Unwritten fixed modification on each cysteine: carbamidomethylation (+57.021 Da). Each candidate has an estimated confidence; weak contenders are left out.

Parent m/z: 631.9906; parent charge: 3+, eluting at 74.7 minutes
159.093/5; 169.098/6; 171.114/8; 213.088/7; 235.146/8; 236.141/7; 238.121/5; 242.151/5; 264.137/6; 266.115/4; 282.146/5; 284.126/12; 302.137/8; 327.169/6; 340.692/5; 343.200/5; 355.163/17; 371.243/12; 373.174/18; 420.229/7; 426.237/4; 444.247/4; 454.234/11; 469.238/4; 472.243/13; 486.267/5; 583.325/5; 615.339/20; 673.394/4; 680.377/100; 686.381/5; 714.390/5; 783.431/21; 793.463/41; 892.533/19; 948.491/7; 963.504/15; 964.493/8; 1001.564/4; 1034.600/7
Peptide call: SNSKPSLYAYPAPLEEK (highly likely, 90%)
Mods: none
Calculated monoisotopic mass: 1892.9520 Da
Precursor mass error: -1.1 ppm
Intensity explained: 13%
Cleavages seen: 5 of 16
Organism: Bombyx mori
Observed mass: 1892.950 Da
Order taken from the database: S1-L7, Y8-A9, P13-K17
Peak labels:
| m/z | ion |
|---|---|
| 615.339 | y5 |
| 686.381 | y6 |
| 714.390 | b7 |
| 783.431 | y7 |
| 948.491 | b9 |
Looks chimeric with: ETAAVIPPDVPR, 2+, precursor 632.85. Ions: b3 302.137, y3 371.243, b4 373.174, b5 472.243, y5 583.325, y6 680.377, y7 793.463, y8 892.533

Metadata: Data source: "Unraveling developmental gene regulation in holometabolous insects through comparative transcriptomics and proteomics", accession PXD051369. The analysed material came from Bombyx mori. The sample: material: whole animal; time: egg, freshly laid (white); stage: egg. The digesting enzyme was trypsin. These are HCD spectra acquired on Orbitrap Exploris 480.